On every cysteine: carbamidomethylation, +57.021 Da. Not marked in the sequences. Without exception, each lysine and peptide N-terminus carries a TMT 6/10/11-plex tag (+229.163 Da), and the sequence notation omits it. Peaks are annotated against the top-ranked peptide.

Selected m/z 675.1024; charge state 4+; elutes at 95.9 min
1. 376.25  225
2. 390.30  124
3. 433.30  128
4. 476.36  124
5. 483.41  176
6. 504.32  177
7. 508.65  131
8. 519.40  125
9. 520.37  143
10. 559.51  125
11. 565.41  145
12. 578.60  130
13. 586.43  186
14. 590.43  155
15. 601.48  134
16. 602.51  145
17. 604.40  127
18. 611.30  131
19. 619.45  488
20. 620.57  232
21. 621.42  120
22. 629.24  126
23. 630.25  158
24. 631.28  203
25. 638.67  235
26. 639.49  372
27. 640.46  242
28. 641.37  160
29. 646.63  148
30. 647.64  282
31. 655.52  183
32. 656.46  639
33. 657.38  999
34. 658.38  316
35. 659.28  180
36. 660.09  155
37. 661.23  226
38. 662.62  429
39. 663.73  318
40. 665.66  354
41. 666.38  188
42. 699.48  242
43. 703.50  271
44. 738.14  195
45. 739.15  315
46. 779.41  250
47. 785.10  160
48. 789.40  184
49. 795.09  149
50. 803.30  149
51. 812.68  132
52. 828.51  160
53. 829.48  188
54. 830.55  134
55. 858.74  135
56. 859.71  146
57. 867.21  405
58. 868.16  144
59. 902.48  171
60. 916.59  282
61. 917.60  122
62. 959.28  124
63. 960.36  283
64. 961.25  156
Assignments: [(376.25, "y(1) +K"), (504.32, "y(2) +Q"), (619.45, "y(3) +D"), (779.41, "y(4) +C"), (785.10, "y(10)++"), (586.43, "b(4)"), (699.48, "b(5) +L"), (812.68, "b(6) +L"), (565.41, "b(9)++ +M[Oxidation]GL"), (703.50, "b(11)++ +M[Oxidation]E"), (739.15, "b(12)++ +A"), (867.21, "b(14)++ +QQ"), (620.57, "y(3) isotope")]
Sequences that fit:
- ATLALLM[Oxidation]GLM[Oxidation]EAQQWCDQK (99%)
PTMs: oxidation on M7 and oxidation on M10 | Calculated mass: 2696.3742 Da | Error: +2.3 ppm | Matched intensity: 23% | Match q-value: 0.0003

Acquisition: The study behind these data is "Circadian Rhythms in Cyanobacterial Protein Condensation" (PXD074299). organism=Synechococcus elongatus PCC 7942 = FACHB-805. Cleaved with trypsin. The peptide ions were fragmented by CID; the mass spectrometer was Orbitrap Fusion Lumos. Fragment masses are of low resolution, good to about 0.5 m/z.